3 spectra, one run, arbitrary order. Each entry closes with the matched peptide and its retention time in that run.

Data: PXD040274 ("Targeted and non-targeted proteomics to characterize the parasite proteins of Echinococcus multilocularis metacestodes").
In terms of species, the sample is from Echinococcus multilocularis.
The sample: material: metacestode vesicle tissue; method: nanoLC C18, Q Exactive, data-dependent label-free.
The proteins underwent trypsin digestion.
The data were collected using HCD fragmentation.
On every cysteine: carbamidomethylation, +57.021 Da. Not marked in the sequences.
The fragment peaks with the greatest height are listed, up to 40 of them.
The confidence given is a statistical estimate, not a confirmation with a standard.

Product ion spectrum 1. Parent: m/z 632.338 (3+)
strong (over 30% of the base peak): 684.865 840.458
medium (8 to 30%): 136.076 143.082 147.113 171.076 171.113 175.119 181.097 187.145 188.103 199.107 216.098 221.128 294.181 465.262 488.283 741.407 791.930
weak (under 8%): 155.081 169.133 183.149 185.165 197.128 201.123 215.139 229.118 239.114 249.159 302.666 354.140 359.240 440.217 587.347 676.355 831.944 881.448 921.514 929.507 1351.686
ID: NTPTIPINDLRGDEAIR
Conf.: secure
Ions assigned:
int(TP-CO)	171.113
y1	175.119
int(TP-H2O)	181.097
int(TI-CO)	187.145
a2	188.103
int(TI-H2O)	197.128
int(TP)	199.107
int(DL-CO)	201.123
int(TI)	215.139
b2	216.098
int(DL)	229.118
y3	359.240
int(PIND)	440.217
y8²⁺	465.262
y4	488.283
y12-NH3²⁺	676.355
y12²⁺	684.865
y13²⁺	741.407
y14²⁺	791.930
y15-NH3²⁺	831.944
y15²⁺	840.458
y12-NH3	1351.686
RT: 31.7 min

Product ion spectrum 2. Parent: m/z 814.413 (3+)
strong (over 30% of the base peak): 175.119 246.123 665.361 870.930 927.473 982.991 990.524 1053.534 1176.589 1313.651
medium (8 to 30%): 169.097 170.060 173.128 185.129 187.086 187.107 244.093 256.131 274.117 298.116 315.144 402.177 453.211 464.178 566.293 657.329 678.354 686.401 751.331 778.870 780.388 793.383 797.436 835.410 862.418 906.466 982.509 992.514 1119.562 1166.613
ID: VSSWQIALNEHGEPLDVLYDR
Conf.: probable
Ions assigned:
b2-H2O	169.097
y1	175.119
int(IA)	185.129
b2	187.107
int(NE)	244.093
int(SW-CO)	246.123
b3-H2O	256.131
int(SW)	274.117
int(WQ)	315.144
int(SWQ)	402.177
y3	453.211
y4	566.293
y11²⁺	657.329
y5	665.361
y13²⁺	778.870
y6	780.388
y14²⁺	835.410
y15-NH3²⁺	862.418
y15²⁺	870.930
y16²⁺	927.473
y17-NH3²⁺	982.991
y8	990.524
y9	1119.562
y10	1176.589
y11	1313.651
RT: 41.4 min

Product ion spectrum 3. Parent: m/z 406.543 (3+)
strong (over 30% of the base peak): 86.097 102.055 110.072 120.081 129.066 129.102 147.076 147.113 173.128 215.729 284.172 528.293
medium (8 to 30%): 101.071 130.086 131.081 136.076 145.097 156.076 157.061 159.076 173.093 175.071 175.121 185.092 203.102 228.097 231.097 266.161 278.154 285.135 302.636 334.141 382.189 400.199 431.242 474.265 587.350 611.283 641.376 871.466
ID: SSATTELPFHK
Conf.: secure
Ions assigned:
imm. L/I	86.097
imm. E	102.055
imm. H	110.072
imm. F	120.081
y1-H2O	129.102
y1-NH3	130.086
int(SA-CO)	131.081
int(AT-CO)	145.097
a2	147.076
y1	147.113
b2-H2O	157.061
int(SA)	159.076
int(AT)	173.093
b2	175.071
int(TT-H2O)	185.092
int(TT)	203.102
b3-H2O	228.097
int(TE)	231.097
y2-H2O	266.161
y2	284.172
int(FH)	285.135
int(PFH)	382.189
y3	431.242
y4	528.293
y5	641.376
y7	871.466
RT: 22.4 min